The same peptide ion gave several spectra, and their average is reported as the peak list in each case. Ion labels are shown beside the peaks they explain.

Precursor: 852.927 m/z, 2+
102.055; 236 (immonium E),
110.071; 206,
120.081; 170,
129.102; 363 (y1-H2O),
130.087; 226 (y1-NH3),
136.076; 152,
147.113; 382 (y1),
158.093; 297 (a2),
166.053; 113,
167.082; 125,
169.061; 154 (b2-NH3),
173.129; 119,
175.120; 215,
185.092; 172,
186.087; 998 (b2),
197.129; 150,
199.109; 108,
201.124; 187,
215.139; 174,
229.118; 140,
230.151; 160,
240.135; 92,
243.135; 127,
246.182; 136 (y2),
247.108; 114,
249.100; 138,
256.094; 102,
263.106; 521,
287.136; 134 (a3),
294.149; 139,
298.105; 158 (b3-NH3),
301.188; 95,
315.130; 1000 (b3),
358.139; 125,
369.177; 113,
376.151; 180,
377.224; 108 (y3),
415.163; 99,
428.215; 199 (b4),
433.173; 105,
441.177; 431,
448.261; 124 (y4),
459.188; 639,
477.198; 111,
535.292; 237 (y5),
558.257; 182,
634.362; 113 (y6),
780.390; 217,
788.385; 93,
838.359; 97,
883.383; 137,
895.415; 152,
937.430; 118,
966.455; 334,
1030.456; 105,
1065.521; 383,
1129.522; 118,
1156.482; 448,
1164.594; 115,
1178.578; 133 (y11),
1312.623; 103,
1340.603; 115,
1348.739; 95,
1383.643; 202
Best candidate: NAELVEESAQVSAMVK 0.99
PTMs: none | Calculated monoisotopic mass: 1703.8400 Da | Share of listed intensity explained: 37% | Bond coverage: 10 of 15 | Source protein: Aerotaxis receptor (aer, P50466) | Protein's organism: Escherichia coli | Order not fixed by the main ion series: N1-A2, E6-Q10

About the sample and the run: The sample is from Escherichia coli. Spectra were acquired by HCD fragmentation.